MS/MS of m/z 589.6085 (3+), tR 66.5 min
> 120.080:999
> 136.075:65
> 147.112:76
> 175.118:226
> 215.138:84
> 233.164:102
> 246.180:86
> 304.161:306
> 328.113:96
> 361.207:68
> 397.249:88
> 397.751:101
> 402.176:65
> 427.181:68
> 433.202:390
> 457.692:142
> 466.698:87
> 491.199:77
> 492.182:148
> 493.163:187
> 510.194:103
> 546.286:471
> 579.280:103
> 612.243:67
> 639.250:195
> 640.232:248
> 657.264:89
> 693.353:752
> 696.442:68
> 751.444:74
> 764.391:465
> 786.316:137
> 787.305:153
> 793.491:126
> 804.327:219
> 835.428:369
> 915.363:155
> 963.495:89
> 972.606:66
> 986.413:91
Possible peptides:
1) QQ(+0.98)DHFFQAAFLEER - 0.99
Calculated monoisotopic mass: 1765.8060 Da
Mass error: -1.3 ppm
Explained intensity: 79%
Species: Homo sapiens
Fragment assignments: Imm-F = 120.080 | y1 = 175.118 | y2 = 304.161 | y3 = 433.202 | b7-H2O 2+ = 457.692 | b7 2+ = 466.698 | b4-H2O = 492.182 | b4-NH3 = 493.163 | b4 = 510.194 | y4 = 546.286 | b5-H2O = 639.250 | b5-NH3 = 640.232 | b5 = 657.264 | y5 = 693.353 | y6 = 764.391 | b6-H2O = 786.316 | b6-NH3 = 787.305 | b6 = 804.327 | y7 = 835.428 | b7-NH3 = 915.363 | y8 = 963.495

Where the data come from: Species sampled: Homo sapiens. Sample details: clinical group: histologically normal; time: adult; material: platelets; extract: SDS-PAGE gel protein fractionation; method: gel fractionation, LTQ Orbitrap Elite; fraction: 13. Protease: trypsin. Fragmentation = HCD.